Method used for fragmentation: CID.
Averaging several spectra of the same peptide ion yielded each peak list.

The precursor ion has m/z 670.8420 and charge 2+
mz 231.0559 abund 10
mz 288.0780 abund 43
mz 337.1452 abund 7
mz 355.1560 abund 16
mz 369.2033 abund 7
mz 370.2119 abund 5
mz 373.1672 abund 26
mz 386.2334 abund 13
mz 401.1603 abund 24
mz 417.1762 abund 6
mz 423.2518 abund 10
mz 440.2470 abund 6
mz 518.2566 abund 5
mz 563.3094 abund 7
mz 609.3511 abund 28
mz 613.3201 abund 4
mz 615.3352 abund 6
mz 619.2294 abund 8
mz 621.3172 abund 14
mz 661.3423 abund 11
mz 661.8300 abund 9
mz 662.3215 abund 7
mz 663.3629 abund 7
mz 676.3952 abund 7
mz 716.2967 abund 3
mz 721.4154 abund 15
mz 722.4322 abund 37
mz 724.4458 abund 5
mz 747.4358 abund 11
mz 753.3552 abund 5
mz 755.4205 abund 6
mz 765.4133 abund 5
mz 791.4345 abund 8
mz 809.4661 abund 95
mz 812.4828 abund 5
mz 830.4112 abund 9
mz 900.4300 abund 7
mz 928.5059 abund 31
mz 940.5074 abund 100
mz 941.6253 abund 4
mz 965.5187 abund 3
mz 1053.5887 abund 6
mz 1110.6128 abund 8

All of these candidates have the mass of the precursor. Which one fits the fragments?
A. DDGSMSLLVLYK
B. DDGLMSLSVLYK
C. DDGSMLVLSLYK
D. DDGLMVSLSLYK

Selected: B, DDGLMSLSVLYK.

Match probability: 99%
Peak assignments: 423.25: y3, 609.35: y5, 722.43: y6, 809.47: y7, 940.51: y8, 1053.59: y9, 1110.61: y10, 613.32: y11++, 231.06: b2, 288.08: b3, 401.16: b4, 619.23: b6, 373.17: a4, 661.83: p-H2O++, 662.32: p-NH3++, 417.18: internal DGLM